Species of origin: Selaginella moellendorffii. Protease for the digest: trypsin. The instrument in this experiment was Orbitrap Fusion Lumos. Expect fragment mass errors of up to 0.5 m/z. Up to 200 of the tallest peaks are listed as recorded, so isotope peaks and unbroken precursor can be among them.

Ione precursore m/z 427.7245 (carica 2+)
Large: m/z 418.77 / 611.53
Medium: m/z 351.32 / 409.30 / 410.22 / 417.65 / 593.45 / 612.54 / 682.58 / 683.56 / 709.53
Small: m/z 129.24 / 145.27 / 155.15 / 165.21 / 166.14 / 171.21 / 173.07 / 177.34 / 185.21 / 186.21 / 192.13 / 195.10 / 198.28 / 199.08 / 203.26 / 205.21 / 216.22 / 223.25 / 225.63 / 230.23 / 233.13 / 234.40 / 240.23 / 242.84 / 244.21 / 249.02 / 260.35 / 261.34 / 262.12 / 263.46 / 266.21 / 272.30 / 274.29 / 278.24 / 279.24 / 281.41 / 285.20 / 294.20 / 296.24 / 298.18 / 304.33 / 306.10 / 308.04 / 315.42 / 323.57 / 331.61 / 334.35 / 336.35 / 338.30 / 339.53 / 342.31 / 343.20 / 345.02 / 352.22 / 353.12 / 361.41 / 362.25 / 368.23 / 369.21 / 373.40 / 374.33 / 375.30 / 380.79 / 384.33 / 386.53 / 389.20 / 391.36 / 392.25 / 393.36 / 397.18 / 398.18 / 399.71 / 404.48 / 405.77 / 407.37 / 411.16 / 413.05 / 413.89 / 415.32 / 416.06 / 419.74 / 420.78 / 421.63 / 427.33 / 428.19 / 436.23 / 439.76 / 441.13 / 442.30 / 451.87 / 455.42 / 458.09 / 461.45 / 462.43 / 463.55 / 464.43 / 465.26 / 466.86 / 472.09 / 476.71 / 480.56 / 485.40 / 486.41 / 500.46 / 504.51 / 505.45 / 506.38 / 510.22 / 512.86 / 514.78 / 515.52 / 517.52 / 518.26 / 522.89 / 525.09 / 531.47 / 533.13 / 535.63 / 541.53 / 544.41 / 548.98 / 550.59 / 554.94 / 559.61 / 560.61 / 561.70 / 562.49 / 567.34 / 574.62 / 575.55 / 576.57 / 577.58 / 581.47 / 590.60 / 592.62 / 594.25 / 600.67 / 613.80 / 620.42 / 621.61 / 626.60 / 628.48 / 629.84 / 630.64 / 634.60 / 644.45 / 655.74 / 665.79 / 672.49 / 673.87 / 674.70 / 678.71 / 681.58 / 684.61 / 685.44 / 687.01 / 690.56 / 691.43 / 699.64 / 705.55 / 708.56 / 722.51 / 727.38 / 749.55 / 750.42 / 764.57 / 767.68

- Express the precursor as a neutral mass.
  Neutral mass = 2 × (m/z − 1.00728) = 853.434 Da.

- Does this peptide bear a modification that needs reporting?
  No, none.

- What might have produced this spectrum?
  #1 DGAFLGFK (95%)

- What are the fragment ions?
  145.27 a2; 244.21 b3; 334.35 y3-17; 351.32 y3; 352.22 y3 iso1; 373.40 b4-18; 374.33 b4-18 iso1; 391.36 b4; 418.77 prec-18^2; 464.43 y4; 465.26 y4 iso1; 486.41 b5-18; 504.51 b5; 505.45 b5 iso1; 593.45 y5-18; 611.53 y5; 612.54 y5 iso1; 682.58 y6; 690.56 b7-18; 691.43 b7-18 iso1; 708.56 b7